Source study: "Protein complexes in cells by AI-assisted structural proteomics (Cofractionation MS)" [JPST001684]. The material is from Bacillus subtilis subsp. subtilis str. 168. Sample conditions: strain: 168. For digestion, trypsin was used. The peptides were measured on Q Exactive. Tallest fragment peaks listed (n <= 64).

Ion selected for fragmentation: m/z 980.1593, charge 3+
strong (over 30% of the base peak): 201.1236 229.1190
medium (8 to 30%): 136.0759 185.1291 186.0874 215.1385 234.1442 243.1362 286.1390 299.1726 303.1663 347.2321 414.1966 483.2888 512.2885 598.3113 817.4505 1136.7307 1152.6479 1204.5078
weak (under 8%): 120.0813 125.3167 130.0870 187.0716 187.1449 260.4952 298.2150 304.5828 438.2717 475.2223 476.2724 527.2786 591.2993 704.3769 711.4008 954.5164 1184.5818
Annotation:
- 234.1442: y2
- 347.2321: y3
- 476.2724: y4
- 591.2993: y5
- 704.3769: y6
- 817.4505: y7
- 954.5164: y8
- 1184.5818: y10
- 229.1190: b2
- 286.1390: b3
- 414.1966: b4
- 527.2786: b5
- 598.3113: b6
- 711.4008: b7
- 130.0870: y1-NH3
- 201.1236: a2
- 185.1291: int(LA)
- 186.0874: int(GQ)
- 187.1449: int(TI-CO)
- 215.1385: int(TI)
- 299.1726: int(IGQ)
- 475.2223: int(MTIE)
What it could be: {"DIGQLALMTIEVDQNIDDHILDELSK": "secure, 99%"}
Mods: none | Elemental formula: C126H208N32O46S | Error: -2.7 ppm | Explained intensity: 73% | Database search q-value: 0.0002 | Protein match: Probable L-serine dehydratase, beta chain (sdaAB, O34635) | Taxon: Bacillus subtilis | Precursor neutral mass: 2937.456 Da